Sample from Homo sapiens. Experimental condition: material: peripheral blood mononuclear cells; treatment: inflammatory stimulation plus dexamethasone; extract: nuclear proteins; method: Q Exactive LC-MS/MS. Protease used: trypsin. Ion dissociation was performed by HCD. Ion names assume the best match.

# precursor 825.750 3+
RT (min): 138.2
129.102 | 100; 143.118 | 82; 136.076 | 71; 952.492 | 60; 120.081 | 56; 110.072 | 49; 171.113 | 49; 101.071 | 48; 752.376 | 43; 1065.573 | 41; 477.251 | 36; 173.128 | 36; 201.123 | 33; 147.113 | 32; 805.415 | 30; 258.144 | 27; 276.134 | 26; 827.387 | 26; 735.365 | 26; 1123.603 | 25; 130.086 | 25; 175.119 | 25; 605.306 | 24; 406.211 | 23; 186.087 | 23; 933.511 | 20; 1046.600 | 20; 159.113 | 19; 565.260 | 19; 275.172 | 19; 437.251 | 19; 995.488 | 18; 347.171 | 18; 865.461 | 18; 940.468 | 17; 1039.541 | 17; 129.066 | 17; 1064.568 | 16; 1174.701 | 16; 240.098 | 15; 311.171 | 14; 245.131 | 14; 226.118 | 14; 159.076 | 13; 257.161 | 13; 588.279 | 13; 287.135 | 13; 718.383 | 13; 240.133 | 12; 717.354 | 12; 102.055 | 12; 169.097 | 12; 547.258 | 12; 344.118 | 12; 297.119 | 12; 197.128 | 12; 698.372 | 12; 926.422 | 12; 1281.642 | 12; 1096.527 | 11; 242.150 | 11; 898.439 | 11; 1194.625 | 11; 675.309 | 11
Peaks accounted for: Q immonium = 101.071, F immonium = 120.081, y1-H2O = 129.102, y1-NH3 = 130.086, Y immonium = 136.076, a2 = 143.118, y1 = 147.113, int TG = 159.076, b2 = 171.113, int VT-CO = 173.128, int GQ = 186.087, int VT = 201.123, int QI = 242.150, y2-H2O = 257.161, y2-NH3 = 258.144, y2 = 275.172, int FQ = 276.134, int TGQ = 287.135, b4-H2O = 311.171, int FQA = 347.171, y3 = 406.211, y4 = 477.251, y5-NH3 = 588.279, y5 = 605.306, int PYTGQQ = 675.309, b7-H2O = 717.354, b7 = 735.365, y6 = 752.376, y7 = 865.461, y8 = 952.492, b9 = 995.488, y9 = 1065.573, b10 = 1096.527
Peptide call: AVTGYKDPYTGQQISLFQAMQK isolated at M+1, low, 60% or AVTGYKDPYTGQQ[Deamidated]ISLFQAMQK, very low, 30%
Neutral mass: 2474.228 Da (M+1 peak)